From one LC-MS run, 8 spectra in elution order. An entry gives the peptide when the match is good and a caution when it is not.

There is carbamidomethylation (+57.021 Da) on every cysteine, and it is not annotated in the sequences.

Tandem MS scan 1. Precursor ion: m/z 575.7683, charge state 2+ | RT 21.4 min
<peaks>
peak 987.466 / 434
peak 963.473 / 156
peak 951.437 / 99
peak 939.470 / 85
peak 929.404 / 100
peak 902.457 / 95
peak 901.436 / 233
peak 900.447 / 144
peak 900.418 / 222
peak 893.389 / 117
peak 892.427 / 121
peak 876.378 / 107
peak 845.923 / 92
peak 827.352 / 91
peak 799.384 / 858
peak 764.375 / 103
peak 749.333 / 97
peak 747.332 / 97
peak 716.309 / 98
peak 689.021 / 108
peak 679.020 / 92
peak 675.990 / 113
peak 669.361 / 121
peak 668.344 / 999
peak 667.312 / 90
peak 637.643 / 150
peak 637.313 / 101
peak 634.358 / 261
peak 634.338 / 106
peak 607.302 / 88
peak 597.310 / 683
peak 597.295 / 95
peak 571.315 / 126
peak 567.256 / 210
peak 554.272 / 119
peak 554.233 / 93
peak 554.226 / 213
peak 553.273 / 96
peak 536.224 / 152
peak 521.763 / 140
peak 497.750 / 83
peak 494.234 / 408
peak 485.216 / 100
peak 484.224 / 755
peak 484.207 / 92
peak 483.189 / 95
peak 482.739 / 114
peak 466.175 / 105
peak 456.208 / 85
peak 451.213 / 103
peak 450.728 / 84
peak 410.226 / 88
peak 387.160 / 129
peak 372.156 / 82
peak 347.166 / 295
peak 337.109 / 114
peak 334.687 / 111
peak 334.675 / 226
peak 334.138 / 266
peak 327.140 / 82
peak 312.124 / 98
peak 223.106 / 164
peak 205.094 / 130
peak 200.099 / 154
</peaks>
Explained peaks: 223.106 = a2 | 334.138 = b3-H2O | 334.675 = y6++ | 347.166 = y3 | 483.189 = b4 | 484.224 = y4 | 494.234 = y9++ | 554.226 = b5 | 567.256 = precursor-NH3++ | 597.310 = y5 | 667.312 = b6 | 668.344 = y6 | 799.384 = y7 | 987.466 = y9
Peptide call: YSTMAIHGDR
Estimated confidence: 99%
Other candidates: nothing close
Cleavages seen: 6 of 9

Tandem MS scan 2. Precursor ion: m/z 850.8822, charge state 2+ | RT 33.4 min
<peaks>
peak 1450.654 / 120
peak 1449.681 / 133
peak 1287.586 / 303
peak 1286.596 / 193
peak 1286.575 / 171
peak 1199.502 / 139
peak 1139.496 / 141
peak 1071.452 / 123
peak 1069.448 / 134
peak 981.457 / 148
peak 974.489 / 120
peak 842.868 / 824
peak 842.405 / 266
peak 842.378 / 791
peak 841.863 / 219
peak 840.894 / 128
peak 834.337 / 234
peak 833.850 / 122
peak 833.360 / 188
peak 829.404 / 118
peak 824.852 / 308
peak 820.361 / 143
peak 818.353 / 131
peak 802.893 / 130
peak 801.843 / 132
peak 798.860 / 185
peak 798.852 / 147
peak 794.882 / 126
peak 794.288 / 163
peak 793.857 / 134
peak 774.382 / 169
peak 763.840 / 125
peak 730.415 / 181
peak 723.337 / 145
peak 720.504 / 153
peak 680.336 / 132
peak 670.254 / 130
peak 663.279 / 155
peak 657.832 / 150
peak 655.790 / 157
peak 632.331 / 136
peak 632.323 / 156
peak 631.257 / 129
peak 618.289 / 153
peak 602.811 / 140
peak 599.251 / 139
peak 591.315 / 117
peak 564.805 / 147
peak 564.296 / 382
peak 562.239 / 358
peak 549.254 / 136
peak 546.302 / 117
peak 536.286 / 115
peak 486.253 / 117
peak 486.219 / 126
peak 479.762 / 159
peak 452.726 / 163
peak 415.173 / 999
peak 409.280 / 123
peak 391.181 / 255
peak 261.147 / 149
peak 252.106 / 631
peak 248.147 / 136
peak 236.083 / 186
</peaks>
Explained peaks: 252.106 = b2 | 391.181 = y3 | 415.173 = b3 | 486.219 = internal QIDE | 486.253 = y4-H2O | 562.239 = b4 | 599.251 = b10++ | 632.323 = y5 | 655.790 = b11++ | 663.279 = b5 | 793.857 = y13++ | 841.863 = precursor-H2O++ | 842.378 = precursor-NH3++ | 981.457 = y8 | 1069.448 = b9 | 1286.596 = y11 | 1449.681 = y12
Peptide call: NHYFTGDYAQIDEK
Estimated confidence: 99%
Other candidates: nothing close
Cleavages seen: 9 of 13

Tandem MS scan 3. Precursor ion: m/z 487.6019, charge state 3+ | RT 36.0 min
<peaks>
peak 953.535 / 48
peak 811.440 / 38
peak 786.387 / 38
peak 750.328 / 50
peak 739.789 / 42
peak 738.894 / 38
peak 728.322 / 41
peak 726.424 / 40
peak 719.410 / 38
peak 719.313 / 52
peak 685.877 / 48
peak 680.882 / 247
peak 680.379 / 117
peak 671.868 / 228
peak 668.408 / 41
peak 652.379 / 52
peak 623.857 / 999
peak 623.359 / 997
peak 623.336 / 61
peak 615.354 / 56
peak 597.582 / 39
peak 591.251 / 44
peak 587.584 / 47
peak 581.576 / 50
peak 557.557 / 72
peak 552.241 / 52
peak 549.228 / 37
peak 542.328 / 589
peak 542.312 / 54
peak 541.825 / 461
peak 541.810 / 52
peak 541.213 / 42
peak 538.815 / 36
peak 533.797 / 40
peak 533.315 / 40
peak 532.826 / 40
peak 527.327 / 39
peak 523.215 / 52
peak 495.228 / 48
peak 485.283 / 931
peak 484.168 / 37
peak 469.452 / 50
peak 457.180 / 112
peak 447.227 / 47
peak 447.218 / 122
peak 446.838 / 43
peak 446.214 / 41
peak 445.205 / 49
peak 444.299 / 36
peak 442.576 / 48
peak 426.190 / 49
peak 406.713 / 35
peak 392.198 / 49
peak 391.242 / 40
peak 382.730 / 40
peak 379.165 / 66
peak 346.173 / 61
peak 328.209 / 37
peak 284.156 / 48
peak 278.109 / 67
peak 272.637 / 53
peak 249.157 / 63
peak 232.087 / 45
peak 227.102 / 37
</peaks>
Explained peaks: 379.165 = b3 | 382.730 = y6-NH3++ | 391.242 = y6++ | 444.299 = y3 | 485.283 = y8++ | 532.826 = y9-H2O++ | 533.315 = y9-NH3++ | 541.825 = y9++ | 542.328 = y9++ iso1 | 623.359 = y10++ | 623.857 = y10++ iso1 | 668.408 = y5 | 671.868 = y11-NH3++ | 680.379 = y11++
Peptide call: TNYISTLSHLRR
Estimated confidence: 99%
Other candidates: nothing close
Cleavages seen: 7 of 11

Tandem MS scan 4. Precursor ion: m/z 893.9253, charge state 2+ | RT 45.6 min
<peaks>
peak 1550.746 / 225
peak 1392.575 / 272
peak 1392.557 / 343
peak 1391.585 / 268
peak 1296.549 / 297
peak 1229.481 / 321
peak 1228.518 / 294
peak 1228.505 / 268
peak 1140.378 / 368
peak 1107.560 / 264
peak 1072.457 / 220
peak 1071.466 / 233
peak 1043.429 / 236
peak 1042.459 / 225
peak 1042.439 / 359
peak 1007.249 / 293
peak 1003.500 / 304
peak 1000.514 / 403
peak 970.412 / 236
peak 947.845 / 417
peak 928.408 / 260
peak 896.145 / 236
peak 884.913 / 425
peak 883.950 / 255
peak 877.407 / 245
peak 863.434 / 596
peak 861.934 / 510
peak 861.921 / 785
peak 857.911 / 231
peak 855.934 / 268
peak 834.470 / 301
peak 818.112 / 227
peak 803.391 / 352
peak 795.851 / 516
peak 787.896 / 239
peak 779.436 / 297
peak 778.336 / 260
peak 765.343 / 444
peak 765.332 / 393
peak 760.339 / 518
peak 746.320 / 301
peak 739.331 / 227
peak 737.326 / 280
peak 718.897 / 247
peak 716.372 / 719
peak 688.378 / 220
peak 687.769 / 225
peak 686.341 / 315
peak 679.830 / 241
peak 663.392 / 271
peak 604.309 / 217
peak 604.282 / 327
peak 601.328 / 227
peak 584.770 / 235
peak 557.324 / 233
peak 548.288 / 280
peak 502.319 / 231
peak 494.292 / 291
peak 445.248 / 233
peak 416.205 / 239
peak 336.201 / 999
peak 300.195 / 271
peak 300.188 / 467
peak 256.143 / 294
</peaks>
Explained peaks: 336.201 = b3 | 548.288 = y4 | 584.770 = b9++ | 716.372 = y6 | 861.921 = precursor-CH4SO++ | 884.913 = precursor-H2O++ | 970.412 = b7 | 1003.500 = y8 | 1071.466 = b8
Peptide call: HVVWM[Oxidation]DWTPACQLK
Estimated confidence: 90%
Other candidates: nothing close
Cleavages seen: 6 of 13

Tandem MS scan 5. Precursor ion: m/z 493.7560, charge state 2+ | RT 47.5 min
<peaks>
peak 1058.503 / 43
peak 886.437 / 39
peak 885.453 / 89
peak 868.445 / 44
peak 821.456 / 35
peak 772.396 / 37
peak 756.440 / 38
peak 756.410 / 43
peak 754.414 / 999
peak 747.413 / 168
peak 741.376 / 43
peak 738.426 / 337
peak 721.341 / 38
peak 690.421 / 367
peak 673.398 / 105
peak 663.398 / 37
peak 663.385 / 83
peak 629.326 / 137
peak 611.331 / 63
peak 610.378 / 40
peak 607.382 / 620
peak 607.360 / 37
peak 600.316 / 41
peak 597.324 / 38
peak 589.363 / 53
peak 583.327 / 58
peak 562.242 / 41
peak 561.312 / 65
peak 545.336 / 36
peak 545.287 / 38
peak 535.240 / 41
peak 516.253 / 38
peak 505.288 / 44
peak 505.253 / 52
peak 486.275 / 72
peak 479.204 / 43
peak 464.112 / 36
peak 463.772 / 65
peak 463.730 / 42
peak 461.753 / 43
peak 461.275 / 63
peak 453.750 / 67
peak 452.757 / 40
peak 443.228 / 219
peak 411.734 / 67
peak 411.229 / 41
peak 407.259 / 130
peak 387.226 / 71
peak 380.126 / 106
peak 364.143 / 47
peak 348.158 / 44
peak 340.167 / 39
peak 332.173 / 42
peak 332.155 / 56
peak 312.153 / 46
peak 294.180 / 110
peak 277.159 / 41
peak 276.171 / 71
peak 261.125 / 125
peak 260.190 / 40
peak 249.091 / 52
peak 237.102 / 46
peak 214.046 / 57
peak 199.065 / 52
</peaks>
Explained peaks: 261.125 = internal M[Oxidation]L | 276.171 = y2-H2O | 277.159 = y2-NH3 | 294.180 = y2 | 348.158 = internal M[Oxidation]LS | 380.126 = b3 | 407.259 = y3 | 411.229 = y7-CH4SO++ | 443.228 = y7++ | 461.275 = internal LSLF | 461.753 = precursor-CH4SO++ | 562.242 = b5-H2O | 589.363 = y5-H2O | 607.382 = y5 | 629.326 = b6-CH4SO | 754.414 = y6 | 821.456 = y7-CH4SO | 868.445 = y7-NH3 | 885.453 = y7
Peptide call: TMM[Oxidation]LSLFK
Estimated confidence: 75%
Other candidates: TM[Oxidation]MLSLFK 25%

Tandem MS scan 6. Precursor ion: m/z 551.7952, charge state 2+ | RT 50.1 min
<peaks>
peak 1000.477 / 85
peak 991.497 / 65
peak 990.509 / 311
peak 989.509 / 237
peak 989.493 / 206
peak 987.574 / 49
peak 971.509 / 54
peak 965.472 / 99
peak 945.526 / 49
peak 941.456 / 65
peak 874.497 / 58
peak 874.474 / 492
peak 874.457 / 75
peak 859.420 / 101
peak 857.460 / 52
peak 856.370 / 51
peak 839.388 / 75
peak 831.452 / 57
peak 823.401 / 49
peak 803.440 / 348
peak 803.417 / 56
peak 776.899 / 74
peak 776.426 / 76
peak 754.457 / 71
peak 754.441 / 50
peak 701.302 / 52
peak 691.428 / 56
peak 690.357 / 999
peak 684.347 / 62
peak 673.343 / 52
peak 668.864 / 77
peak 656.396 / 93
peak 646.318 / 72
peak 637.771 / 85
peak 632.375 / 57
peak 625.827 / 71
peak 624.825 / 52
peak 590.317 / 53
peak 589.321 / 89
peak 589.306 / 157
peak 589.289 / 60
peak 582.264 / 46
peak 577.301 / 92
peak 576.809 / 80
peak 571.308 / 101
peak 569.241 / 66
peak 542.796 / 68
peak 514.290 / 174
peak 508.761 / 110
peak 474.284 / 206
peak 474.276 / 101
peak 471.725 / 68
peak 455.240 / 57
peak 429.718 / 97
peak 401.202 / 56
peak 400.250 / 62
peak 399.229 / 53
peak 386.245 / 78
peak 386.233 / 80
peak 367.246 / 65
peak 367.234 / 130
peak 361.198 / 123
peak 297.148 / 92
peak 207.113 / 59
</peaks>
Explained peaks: 361.198 = y2 | 401.202 = internal DAIT | 474.284 = y3 | 514.290 = b5 | 542.796 = precursor-H2O++ | 571.308 = y4-H2O | 589.306 = y4 | 673.343 = y5-NH3 | 690.357 = y5 | 803.440 = y6 | 857.460 = y7-NH3 | 874.474 = y7 | 971.509 = y8-H2O | 989.509 = y8
Peptide call: IDAITDIWR
Estimated confidence: 99%
Other candidates: nothing close
Cleavages seen: 7 of 8

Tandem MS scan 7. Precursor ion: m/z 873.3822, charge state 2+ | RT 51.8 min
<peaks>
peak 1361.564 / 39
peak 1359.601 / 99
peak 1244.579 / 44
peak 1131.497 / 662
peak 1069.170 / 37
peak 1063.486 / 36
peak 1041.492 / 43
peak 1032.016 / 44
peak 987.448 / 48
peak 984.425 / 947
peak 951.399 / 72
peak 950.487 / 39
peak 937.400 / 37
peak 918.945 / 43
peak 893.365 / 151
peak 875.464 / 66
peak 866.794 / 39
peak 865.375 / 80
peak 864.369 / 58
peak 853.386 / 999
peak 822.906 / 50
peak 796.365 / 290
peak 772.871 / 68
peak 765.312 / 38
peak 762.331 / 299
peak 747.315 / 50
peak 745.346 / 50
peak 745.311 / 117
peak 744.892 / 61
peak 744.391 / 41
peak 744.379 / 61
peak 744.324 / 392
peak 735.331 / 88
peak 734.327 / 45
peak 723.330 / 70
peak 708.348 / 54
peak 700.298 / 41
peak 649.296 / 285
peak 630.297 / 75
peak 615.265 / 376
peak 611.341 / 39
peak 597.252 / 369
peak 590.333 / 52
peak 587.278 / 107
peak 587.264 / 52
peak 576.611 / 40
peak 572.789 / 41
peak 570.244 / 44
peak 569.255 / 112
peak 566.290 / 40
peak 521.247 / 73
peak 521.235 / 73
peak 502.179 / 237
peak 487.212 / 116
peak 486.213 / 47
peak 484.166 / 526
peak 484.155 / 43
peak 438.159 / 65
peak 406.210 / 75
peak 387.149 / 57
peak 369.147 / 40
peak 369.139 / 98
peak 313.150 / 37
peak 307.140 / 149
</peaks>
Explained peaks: 307.140 = y2 | 369.139 = b3-H2O | 387.149 = b3 | 406.210 = y3 | 484.166 = b4-H2O | 502.179 = b4 | 521.235 = y4 | 587.264 = a5 | 597.252 = b5-H2O | 615.265 = b5 | 649.296 = y5 | 735.331 = y12-H2O++ | 744.324 = y12++ | 745.311 = b6-NH3 | 762.331 = b6 | 796.365 = y6 | 853.386 = y7 | 864.369 = precursor-H2O++ | 865.375 = a7 | 893.365 = b7 | 984.425 = y8 | 1131.497 = y9 | 1244.579 = y10 | 1359.601 = y11
Peptide call: EEQDLFMGFQDVCK
Estimated confidence: 99%
Other candidates: nothing close
Cleavages seen: 11 of 13

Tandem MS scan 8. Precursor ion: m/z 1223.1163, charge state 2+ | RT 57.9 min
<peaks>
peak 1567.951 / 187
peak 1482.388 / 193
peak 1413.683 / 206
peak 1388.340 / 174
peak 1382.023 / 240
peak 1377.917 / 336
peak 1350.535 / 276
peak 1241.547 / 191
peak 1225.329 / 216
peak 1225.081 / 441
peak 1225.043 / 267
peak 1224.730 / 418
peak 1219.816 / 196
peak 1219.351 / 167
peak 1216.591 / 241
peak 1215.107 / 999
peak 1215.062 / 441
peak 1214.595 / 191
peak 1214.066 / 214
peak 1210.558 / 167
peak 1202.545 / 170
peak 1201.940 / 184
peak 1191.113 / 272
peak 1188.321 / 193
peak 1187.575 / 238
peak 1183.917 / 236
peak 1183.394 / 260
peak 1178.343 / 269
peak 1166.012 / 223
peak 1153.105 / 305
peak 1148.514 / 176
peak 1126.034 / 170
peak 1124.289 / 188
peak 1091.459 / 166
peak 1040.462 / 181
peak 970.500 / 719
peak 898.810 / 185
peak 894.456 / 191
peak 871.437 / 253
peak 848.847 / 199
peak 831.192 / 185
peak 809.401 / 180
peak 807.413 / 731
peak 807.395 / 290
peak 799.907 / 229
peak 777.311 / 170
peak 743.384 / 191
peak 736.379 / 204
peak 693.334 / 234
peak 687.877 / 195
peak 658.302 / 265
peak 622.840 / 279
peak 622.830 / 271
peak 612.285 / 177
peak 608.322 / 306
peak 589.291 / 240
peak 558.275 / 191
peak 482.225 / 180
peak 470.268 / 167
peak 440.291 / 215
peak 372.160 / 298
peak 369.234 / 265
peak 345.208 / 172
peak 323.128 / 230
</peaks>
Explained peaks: 470.268 = b5 | 608.322 = y4 | 612.285 = b6-H2O | 736.379 = y6 | 743.384 = b7 | 807.413 = y7 | 871.437 = b8 | 970.500 = b9 | 1214.595 = precursor-NH3++
Peptide call: AGEIVCIQVGQAGNQIAGAFWQK
Estimated confidence: 90%
Other candidates: nothing close
Cleavages seen: 7 of 22

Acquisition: Sample: Candidatus Lokiarchaeum ossiferum. The study asks which proteins interact with the archaeal actin homologue (Lokiactin) in the Asgard archaeon Candidatus Lokiarchaeum ossiferum, as part of work on actin-dependent protrusion dynamics and crawling motility. Formaldehyde-crosslinked enrichment cultures were lysed, and Lokiactin complexes were immunoprecipitated with an anti-Lokiactin antibody, with IgG beads as the negative control, in replicate pull-downs. Sample conditions: material: formaldehyde-crosslinked cell lysate; treatment: anti-Lokiactin antibody pull-down; extract: immunoprecipitation, on-bead digest. The proteins underwent trypsin digestion. For these measurements the instrument was timsTOF HT.